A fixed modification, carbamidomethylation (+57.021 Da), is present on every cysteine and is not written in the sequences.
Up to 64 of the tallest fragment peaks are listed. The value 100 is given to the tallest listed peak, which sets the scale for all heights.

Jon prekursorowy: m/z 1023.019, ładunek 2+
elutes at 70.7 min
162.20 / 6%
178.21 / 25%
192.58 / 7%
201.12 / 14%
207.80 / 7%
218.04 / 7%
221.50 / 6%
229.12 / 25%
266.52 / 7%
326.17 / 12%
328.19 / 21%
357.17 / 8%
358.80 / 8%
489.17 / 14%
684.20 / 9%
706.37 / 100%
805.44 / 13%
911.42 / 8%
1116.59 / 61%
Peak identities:
ion	m/z
y6	706.37
y7 +V	805.44
y10 +PDV	1116.59
b2 +DL	229.12
b3 +V	328.19
b9-H2O	911.42
a2	201.12
internal DLP	326.17
Call: DLVAGMNDLPDVVPLDYAK, probability 0.90
Mods: none
Monoisotopic mass: 2044.0187 Da
Share of listed intensity explained: 71%
Bond coverage: 5 of 18
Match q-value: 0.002
Protein: KsdD-like steroid dehydrogenase MSMEG_5835 (MSMEG_5835, A0R4H4)
Residues: 397-415
Species: Mycolicibacterium smegmatis

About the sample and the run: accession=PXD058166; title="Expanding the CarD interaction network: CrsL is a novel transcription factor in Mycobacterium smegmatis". This one is from Mycolicibacterium smegmatis. Conditions of this sample: material: cells; genotype: CarD-FLAG; treatment: anhydrotetracycline induction; dose: 1 ng/mL anhydrotetracycline; time: stationary phase (24 h); medium: Middlebrook 7H9 with 0.2% glycerol and 0.05% Tween 80; extract: anti-FLAG immunoprecipitation eluate. Digestion protease: trypsin. The instrument in this experiment was Orbitrap Fusion Lumos; ions were fragmented by HCD.